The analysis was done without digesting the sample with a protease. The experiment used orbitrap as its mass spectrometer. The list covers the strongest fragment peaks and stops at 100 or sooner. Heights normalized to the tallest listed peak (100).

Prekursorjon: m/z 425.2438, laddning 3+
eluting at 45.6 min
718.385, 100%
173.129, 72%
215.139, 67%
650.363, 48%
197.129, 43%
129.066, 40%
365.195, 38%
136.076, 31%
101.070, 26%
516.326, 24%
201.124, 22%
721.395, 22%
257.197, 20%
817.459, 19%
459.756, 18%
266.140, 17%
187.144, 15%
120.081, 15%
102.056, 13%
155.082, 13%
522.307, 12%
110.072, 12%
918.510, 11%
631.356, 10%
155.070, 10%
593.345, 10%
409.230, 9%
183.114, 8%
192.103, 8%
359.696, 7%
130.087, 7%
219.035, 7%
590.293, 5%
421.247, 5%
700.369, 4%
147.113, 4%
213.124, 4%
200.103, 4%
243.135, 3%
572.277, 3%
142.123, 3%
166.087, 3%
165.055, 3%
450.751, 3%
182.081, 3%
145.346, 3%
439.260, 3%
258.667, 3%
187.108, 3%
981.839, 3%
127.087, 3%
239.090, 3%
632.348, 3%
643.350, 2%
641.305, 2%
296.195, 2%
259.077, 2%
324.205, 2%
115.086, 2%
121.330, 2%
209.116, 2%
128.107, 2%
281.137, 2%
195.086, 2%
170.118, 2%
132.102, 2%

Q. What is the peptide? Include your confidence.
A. EIITVSDGRGVK
Estimated probability: 99%
Competing matches: none found

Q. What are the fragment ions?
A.
y(1): 147.113
y(5): 516.326
y(5)²⁺: 258.667
y(6): 631.356
y(7): 718.385
y(7)²⁺: 359.696
y(8): 817.459
y(8)²⁺: 409.230
y(9): 918.510
y(9)²⁺: 459.756
b(2): 243.135
y(1)-NH3: 130.087
y(7)-H2O: 700.369
y(9)-H2O²⁺: 450.751
b(4)-H2O: 439.260
a(1): 102.056
a(2): 215.139

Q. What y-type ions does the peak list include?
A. y1, y5, y6, y7, y8 and y9.

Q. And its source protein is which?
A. Vacuolar protein-sorting-associated protein 25 (VPS25, Q9BRG1), residues 163 to 174.

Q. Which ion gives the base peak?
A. The peak at m/z 718.385 is the ion y(7), which here means the last 7 residues (SDGRGVK), charge 1+.

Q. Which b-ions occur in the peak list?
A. b2.